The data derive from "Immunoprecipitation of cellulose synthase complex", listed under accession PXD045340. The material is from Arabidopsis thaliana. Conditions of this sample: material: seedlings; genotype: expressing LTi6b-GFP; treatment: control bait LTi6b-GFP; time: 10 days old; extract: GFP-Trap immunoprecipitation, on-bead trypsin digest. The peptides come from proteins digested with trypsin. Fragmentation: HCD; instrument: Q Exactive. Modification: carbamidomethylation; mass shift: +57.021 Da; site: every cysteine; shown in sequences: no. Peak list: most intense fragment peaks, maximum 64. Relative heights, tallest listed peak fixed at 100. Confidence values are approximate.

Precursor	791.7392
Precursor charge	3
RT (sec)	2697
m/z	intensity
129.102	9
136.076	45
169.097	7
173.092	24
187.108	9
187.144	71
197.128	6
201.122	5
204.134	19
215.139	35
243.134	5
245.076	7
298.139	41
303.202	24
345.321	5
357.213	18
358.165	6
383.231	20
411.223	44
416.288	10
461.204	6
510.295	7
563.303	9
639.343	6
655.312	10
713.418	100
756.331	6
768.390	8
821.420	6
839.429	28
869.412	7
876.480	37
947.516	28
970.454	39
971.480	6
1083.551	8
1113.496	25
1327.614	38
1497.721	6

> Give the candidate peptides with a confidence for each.
TLTSVHEAMLEDVAYPAEIVGK
ID confidence: near certain

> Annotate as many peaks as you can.
129.102 y1-H2O | 136.076 Imm-Y | 169.097 PA internal | 187.108 y2-NH3 | 187.144 a2 | 197.128 b2-H2O | 204.134 y2 | 215.139 b2 | 243.134 LE internal | 245.076 ED internal | 298.139 PAE internal | 303.202 y3 | 357.213 y7^2 | 411.223 PAEI internal | 416.288 y4 | 461.204 YPAE internal | 510.295 PAEIV internal | 639.343 b6 | 655.312 b12-H2O^2 | 713.418 y7 | 768.390 b7 | 821.420 b8-H2O | 839.429 b8 | 876.480 y8 | 947.516 y9 | 970.454 b9 | 1083.551 b10 | 1327.614 b12 | 1497.721 b14